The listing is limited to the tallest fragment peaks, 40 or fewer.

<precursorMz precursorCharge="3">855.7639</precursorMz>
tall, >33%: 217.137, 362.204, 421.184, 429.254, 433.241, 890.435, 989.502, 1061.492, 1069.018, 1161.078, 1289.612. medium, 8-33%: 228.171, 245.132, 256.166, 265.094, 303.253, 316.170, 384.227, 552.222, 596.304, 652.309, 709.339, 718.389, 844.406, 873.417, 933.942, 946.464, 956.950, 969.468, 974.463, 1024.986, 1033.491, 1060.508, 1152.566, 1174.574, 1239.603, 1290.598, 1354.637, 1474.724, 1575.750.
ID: IMK[Propionyl]AQAYQTGKDISTNYYASQK
Confidence: 0.90
Modifications: propionylation on K3
Calculated monoisotopic mass: 2564.2581 Da
Precursor mass error: +4.6 ppm
Taxon: Homo sapiens
Order not fixed by the main ion series: I1-M2, Y7-Q8, G10-K11, N16-Y17, S20-K22
Annotated peaks:
- 217.137: a2
- 228.171: int. K[Propionyl]A-CO
- 245.132: b2
- 256.166: int. K[Propionyl]A
- 316.170: int. MK[Propionyl]
- 362.204: y3
- 384.227: int. K[Propionyl]AQ
- 429.254: b3
- 433.241: y4
- 596.304: y5
- 873.417: y7
- 933.942: y16^2
- 969.468: y17^2
- 974.463: y8
- 1024.986: y18-NH3^2
- 1033.491: y18^2
- 1060.508: y19-NH3^2
- 1061.492: y9
- 1069.018: y19^2
- 1152.566: y20-NH3^2
- 1161.078: y20^2
- 1174.574: y10
- 1289.612: y11
- 1474.724: y13
- 1575.750: y14

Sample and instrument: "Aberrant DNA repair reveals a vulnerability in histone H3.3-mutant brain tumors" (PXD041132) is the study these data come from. Organism: Homo sapiens. Sample details: strain: U2OS; material: cells (histone gel bands from total extract). Proteins were cut into peptides with trypsin. How were the spectra acquired? On Q Exactive HF, using HCD.